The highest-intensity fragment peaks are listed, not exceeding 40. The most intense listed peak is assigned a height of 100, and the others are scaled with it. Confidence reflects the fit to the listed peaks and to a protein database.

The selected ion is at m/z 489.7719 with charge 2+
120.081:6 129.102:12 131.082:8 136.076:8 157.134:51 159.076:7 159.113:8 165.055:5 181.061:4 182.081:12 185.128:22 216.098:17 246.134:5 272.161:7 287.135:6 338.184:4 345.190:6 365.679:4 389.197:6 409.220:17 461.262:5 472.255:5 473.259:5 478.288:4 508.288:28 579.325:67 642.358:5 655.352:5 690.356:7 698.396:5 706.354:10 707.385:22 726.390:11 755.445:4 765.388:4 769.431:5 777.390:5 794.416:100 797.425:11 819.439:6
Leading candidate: ALSQAVARY
Certainty: almost certain, 99%
PTMs: none; Precursor mass error: -0.2 ppm; Matched intensity: 72%; Protein's organism: Homo sapiens; Order taken from the database: A1-L2
Labelled peaks: 136.08 [imm Y]; 157.13 [a2+]; 182.08 [y1+]; 185.13 [b2+]; 216.10 [internal SQ]; 246.13 [y4-NH3++]; 272.16 [b3+]; 287.14 [internal SQA]; 338.18 [y2+]; 389.20 [y7-NH3++]; 409.22 [y3+]; 508.29 [y4+]; 579.33 [y5+]; 690.36 [y6-NH3+]; 707.39 [y6+]; 777.39 [y7-NH3+]; 794.42 [y7+]

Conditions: The sample was sourced from Homo sapiens. The sample: extract: HLA-I bound peptides (immunoprecipitation). Prep note: protease digestion skipped. Spectra were recorded on Orbitrap Fusion Lumos using HCD fragmentation.